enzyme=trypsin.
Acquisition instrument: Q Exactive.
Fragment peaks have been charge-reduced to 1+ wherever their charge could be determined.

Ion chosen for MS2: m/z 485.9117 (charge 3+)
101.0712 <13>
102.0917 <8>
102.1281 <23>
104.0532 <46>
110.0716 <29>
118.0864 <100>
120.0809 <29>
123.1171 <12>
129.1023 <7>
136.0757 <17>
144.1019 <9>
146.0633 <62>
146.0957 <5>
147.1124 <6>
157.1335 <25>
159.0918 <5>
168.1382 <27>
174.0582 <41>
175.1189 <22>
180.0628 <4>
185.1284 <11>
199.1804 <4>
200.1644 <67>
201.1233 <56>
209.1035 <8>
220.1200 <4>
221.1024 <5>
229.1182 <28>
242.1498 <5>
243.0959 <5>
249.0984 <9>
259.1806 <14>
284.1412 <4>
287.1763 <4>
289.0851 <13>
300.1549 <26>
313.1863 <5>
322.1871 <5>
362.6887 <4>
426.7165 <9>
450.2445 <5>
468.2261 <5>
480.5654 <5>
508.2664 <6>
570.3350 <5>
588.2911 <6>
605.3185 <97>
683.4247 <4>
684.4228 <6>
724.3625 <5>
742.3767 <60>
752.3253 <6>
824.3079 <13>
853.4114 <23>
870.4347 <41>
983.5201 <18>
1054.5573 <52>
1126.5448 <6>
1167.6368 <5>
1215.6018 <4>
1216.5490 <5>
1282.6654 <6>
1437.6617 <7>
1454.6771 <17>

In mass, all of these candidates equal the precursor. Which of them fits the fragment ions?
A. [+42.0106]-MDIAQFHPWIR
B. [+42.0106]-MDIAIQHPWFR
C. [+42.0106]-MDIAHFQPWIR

B, that is, [+42.0106]-MDIAIQHPWFR. A count of matched b and y ions gives 7 for A, 12 for B and 7 for C.

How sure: near certain
What each peak is: {"605.3185": "y4", "146.0633": "a1", "742.3767": "y5", "201.1233": "internal-DI-CO", "1054.5573": "y8", "104.0532": "M immonium", "174.0582": "b1", "870.4347": "y6", "110.0716": "H immonium", "120.0809": "F immonium", "229.1182": "internal-DI", "300.1549": "internal-DIA", "157.1335": "internal-IA-CO", "853.4114": "y6-NH3", "175.1189": "y1", "983.5201": "y7", "101.0712": "Q immonium", "289.0851": "b2", "185.1284": "internal-IA", "588.2911": "y4-NH3", "508.2664": "y3", "1282.6654": "y10", "159.0918": "W immonium", "242.1498": "internal-IQ", "313.1863": "internal-AIQ", "450.2445": "internal-AIQH", "1167.6368": "y9", "322.1871": "y2", "284.1412": "internal-PW"}